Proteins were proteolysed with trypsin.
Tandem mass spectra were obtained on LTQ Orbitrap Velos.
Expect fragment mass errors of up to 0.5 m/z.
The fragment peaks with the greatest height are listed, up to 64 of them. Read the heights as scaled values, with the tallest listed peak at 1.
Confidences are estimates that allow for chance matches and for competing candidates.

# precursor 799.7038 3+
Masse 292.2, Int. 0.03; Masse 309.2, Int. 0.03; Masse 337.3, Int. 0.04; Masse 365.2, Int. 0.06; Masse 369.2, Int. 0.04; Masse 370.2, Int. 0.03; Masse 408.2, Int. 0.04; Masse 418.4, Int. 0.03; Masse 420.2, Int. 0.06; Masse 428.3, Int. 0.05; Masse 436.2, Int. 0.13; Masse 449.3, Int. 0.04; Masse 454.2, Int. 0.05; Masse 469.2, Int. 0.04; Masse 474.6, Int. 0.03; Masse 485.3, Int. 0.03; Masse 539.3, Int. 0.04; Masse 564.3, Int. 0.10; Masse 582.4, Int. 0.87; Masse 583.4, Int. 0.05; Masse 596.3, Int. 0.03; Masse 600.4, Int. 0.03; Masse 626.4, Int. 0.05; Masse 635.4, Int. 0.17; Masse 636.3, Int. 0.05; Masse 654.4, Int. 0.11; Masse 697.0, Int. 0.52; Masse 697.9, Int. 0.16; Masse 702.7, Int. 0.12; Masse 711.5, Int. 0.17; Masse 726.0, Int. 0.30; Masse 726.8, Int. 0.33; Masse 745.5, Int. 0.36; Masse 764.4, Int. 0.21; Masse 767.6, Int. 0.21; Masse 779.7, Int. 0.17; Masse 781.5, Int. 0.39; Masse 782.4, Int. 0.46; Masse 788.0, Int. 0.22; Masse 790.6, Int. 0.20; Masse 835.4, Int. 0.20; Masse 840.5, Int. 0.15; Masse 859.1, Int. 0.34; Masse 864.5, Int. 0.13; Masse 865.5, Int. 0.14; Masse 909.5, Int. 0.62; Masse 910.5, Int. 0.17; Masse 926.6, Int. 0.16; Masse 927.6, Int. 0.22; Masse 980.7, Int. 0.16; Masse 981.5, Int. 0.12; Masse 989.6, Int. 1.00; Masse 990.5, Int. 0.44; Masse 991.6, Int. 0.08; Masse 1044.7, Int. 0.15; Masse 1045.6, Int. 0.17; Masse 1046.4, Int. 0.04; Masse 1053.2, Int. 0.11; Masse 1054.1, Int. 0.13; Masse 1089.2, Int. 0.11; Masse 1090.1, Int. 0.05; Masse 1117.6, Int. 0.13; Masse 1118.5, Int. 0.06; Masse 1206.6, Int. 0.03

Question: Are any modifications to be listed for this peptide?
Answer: Yes, list carbamidomethylation on C5, a heavy SILAC label on K19 and a heavy SILAC label on R20.

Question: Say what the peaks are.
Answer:
mz,ion
449.3,y3
635.4,y4
764.4,y5
835.4,y6
418.4,y6^2+
539.3,y8^2+
1206.6,y9
711.5,y11^2+
859.1,y14^2+
909.5,y15^2+
989.6,y16^2+
1089.2,y18^2+
726.8,y18^3+
1117.6,y19^2+
745.5,y19^3+
292.2,b3
420.2,b4
596.3,b11^2+
781.5,b14^2+
980.7,y16-H2O^2+
1044.7,y17-H2O^2+
636.3,y4 13C

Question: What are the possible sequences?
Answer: YGAQC[+57.0215]TSAHSQEELAEWQK[+8.0142]R[+10.0083]
How sure: 0.99

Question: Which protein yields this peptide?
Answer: Probable helicase with zinc finger domain (HELZ, P42694), residues 195 to 214.

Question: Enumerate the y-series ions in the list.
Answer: y3, y4, y5, y6, y8, y9, y11, y14, y15, y16, y18 and y19.